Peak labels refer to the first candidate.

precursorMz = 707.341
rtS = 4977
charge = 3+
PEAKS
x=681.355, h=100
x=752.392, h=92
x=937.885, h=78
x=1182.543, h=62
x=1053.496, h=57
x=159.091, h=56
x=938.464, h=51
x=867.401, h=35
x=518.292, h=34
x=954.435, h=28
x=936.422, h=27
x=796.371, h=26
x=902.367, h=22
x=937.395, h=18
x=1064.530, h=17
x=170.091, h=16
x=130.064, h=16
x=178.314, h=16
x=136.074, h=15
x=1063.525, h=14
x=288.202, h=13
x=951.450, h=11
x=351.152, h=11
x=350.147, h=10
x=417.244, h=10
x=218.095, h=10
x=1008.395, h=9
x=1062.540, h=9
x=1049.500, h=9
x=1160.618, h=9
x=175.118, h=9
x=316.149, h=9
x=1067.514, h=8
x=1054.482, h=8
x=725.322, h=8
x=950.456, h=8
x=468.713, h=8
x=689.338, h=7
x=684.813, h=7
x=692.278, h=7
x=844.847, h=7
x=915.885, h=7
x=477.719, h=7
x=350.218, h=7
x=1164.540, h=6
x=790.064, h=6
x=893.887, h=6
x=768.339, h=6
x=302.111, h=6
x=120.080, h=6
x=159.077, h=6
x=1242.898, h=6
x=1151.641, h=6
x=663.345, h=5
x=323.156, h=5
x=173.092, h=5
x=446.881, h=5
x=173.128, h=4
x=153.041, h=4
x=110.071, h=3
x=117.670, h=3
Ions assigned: y1 +R (175.118), y2 +I (288.202), y3 +E (417.244), y4 +T (518.292), y5 +Y (681.355), y6 +A (752.392), y7 +W (938.464), y8 +D (1053.496), b3 +VLH (350.218), b6 +EDM (725.322), b7 +A (796.371), b8 +A (867.401), b9 +S (954.435), b9++ (477.719), b10 +L (1067.514), b11 +D (1182.543), b12++ +W (684.813), y5-H2O (663.345), y12-H2O++ (689.338), b9-H2O (936.422), b9-H2O++ (468.713), b10-H2O (1049.500), b11-H2O (1164.540), AS internal (159.077), DW internal (302.111), SLD internal (316.149), immonium H (110.071), immonium Y (136.074), immonium W (159.091)
Ranked matches:
1. VLHEDMAASLDWAYTEIR: 0.99
Calculated monoisotopic mass: 2119.0044 Da
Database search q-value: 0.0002
Measured neutral mass: 2119.001 Da
Residues the ladder does not order: V1-H3, E4-M6

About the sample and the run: Organisms in this study: Yarrowia lipolytica and Rhodotorula toruloides. Proteins were subjected to digestion with trypsin. The spectra were recorded with HCD fragmentation.